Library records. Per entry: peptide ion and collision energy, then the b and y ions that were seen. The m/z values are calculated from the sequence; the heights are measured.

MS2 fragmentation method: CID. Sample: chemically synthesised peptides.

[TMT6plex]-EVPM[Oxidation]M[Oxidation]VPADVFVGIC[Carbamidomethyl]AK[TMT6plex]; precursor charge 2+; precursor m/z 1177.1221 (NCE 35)
359.213 <0.11> (b1)
376.276 <0.06> (y1)
458.281 <0.33> (b2)
607.344 <0.17> (y3)
777.449 <0.33> (y5)
849.405 <0.06> (b5)
876.517 <0.11> (y6)
948.473 <0.33> (b6)
1023.586 <0.22> (y7)
1122.654 <0.50> (y8)
1231.590 <0.11> (b9)
1237.681 <0.06> (y9)
1405.771 <1.00> (y11)
1504.839 <0.11> (y12)
1895.963 <0.17> (y15)

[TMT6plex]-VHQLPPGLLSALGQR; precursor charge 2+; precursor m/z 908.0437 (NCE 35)
329.239 <0.07> (b1)
466.298 <0.10> (b2)
473.283 <0.07> (y4)
544.320 <0.01> (y5)
554.827 <0.02> (y11(2+))
592.871 <0.03> (b9(2+))
594.356 <0.37> (b3)
631.352 <0.03> (y6)
636.387 <0.01> (b10(2+))
671.906 <0.02> (b11(2+))
707.440 <0.53> (b4)
743.928 <0.04> (y14(2+))
744.436 <0.06> (y7)
804.493 <0.02> (b5)
820.988 <0.01> (b14(2+))
857.520 <0.02> (y8)
914.542 <0.02> (y9)
1011.595 <0.06> (y10)
1071.651 <0.02> (b8)
1108.647 <1.00> (y11)
1184.735 <0.01> (b9)
1221.731 <0.18> (y12)
1342.804 <0.03> (b11)
1349.790 <0.07> (y13)
1455.889 <0.01> (b12)
1486.849 <0.13> (y14)
1640.969 <0.02> (b14)

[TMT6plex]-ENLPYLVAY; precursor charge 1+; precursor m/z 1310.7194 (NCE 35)
473.256 <0.10> (b2)
586.340 <0.31> (b3)
683.393 <0.03> (b4)
725.387 <0.03> (y6)
846.456 <0.25> (b5)
959.540 <0.64> (b6)
1058.608 <1.00> (b7)
1129.646 <0.63> (b8)

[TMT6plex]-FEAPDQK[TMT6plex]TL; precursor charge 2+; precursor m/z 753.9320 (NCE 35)
377.239 <0.19> (b1)
506.281 <0.68> (b2)
577.318 <0.49> (b3)
590.407 <0.08> (y3)
637.861 <0.35> (b7(2+))
674.371 <0.13> (b4)
688.385 <0.21> (b8(2+))
718.466 <0.96> (y4)
789.398 <1.00> (b5)
833.493 <0.07> (y5)
917.457 <0.06> (b6)
930.546 <0.69> (y6)
1001.583 <0.48> (y7)
1130.625 <0.20> (y8)

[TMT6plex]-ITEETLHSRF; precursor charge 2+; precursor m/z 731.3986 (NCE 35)
343.254 <0.16> (b1)
409.219 <0.07> (y3)
444.302 <0.07> (b2)
445.230 <0.02> (y7(2+))
509.751 <0.05> (y8(2+))
527.293 <0.16> (b7(2+))
546.278 <0.12> (y4)
560.275 <0.02> (y9(2+))
570.809 <0.14> (b8(2+))
573.345 <0.21> (b3)
648.859 <1.00> (b9(2+))
659.362 <0.21> (y5)
702.387 <0.37> (b4)
760.410 <0.30> (y6)
803.435 <0.21> (b5)
889.453 <0.30> (y7)
916.519 <0.28> (b6)
1018.495 <0.14> (y8)
1053.578 <0.14> (b7)
1119.543 <0.47> (y9)
1140.610 <0.07> (b8)

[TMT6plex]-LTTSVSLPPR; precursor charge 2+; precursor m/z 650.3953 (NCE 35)
272.172 <0.03> (y2)
285.174 <0.01> (y5(2+))
334.708 <0.02> (y6(2+))
343.254 <0.33> (b1)
369.224 <0.35> (y3)
428.748 <0.07> (y8(2+))
444.302 <0.17> (b2)
482.309 <0.12> (y4)
545.350 <0.12> (b3)
569.341 <0.18> (y5)
632.382 <0.47> (b4)
668.409 <0.10> (y6)
731.450 <0.18> (b5)
755.441 <0.19> (y7)
818.482 <0.55> (b6)
856.489 <0.31> (y8)
931.566 <0.57> (b7)
957.536 <1.00> (y9)
1028.619 <0.06> (b8)
1125.672 <0.15> (b9)